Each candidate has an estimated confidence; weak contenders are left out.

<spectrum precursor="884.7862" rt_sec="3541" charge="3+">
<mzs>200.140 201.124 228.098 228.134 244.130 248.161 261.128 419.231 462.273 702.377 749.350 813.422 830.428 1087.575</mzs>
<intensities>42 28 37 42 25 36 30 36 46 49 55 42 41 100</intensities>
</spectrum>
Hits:
* NLQNTDHPNIVYGVGTVQEEVGLR | 60%
Precursor neutral mass: 2651.337 Da
Labelled peaks: a2 at 200.140 | int(TV) at 201.124 | b2 at 228.134 | int(VYGV) at 419.231 | y6 at 702.377 | y7-17 at 813.422 | y7 at 830.428 | y10 at 1087.575

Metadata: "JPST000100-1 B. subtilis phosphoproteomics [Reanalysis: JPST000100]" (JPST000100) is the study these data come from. Sample organism: Bacillus subtilis. Experimental condition: extract: phosphopeptide enrichment. The sample was digested using trypsin. Data acquired on TripleTOF 5600.